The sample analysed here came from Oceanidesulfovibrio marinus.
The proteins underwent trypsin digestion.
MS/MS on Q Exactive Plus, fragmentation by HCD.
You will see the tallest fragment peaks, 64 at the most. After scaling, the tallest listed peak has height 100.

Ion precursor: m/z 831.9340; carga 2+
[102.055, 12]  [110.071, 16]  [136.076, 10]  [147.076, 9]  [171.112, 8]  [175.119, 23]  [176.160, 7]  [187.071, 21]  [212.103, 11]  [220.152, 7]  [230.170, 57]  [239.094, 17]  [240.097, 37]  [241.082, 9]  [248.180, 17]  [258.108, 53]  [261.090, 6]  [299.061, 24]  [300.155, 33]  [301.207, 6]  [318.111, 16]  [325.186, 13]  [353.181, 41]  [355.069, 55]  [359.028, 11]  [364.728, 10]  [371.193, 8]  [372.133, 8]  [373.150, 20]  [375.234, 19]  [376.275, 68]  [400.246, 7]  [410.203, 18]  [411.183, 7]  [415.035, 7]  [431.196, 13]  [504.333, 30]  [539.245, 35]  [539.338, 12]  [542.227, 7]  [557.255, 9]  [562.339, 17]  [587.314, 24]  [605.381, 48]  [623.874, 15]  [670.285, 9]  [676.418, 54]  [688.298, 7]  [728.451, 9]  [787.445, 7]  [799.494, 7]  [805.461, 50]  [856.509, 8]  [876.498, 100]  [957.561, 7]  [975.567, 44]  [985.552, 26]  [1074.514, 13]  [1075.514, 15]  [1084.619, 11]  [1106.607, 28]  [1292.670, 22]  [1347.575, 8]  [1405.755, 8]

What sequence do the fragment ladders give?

Precursor record: m/z 831.9340 | charge 2+ | neutral mass 1661.853 Da.

The y-ion series, read from the C-terminus, with a start of 19.018 (water plus a proton):
y1 376.275: +357.257 = K(+229.16)
y2 504.333: +128.058 = Q
y3 605.381: +101.048 = T
y4 676.418: +71.037 = A
y5 805.461: +129.043 = E
y6 876.498: +71.037 = A
y7 975.567: +99.069 = V
y8 1106.607: +131.040 = M
y ion 1292.670: +186.063 = possibly W, or A + D, or E + G (order not shown)
y ion 1405.755: +113.085 = L/I
The whole peptide (MH+) lies 257.11 above the last y ion, matching possibly A + W, or E + Q (order not shown)

With a proton (1.007) as the starting point, the b ladder from the N-terminus reads:
b2 258.108: +257.101 = possibly A + W, or C(+57.02) + P, or E + Q (order not shown)
b3 371.193: +113.085 = L/I
b ion 557.255: +186.062 = possibly W, or A + D, or E + G (order not shown)
b ion 688.298: +131.043 = M

Result: <gap 257.101>L<gap 186.062>MVAEATQK(tmt), incomplete where a mass is shown. Mass does not tell L from I, so L stands for either.

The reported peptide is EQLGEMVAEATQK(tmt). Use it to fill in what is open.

Gap 257.101 -> EQ (257.101)
Gap 186.062 -> GE (186.064)
Total: 1661.850 Da calculated, 1661.853 Da from the precursor.

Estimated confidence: firm, 99%
What each peak is: 102.06 = a(1); 171.11 = internal-LG; 187.07 = internal-GE; 230.17 = whole tag; 240.10 = b(2)-H2O; 241.08 = b(2)-NH3; 258.11 = b(2); 261.09 = internal-EM; 300.16 = internal-LGE; 318.11 = internal-GEM; 353.18 = b(3)-H2O; 371.19 = b(3); 376.28 = y(1); 410.20 = b(4)-H2O; 411.18 = b(4)-NH3; 431.20 = internal-LGEM; 504.33 = y(2); 539.25 = b(5)-H2O; 557.26 = b(5); 605.38 = y(3); 670.29 = b(6)-H2O; 676.42 = y(4); 688.30 = b(6); 787.45 = y(5)-H2O; 805.46 = y(5); 876.50 = y(6); 957.56 = y(7)-H2O; 975.57 = y(7); 1106.61 = y(8); 1292.67 = y(10); 1405.76 = y(11)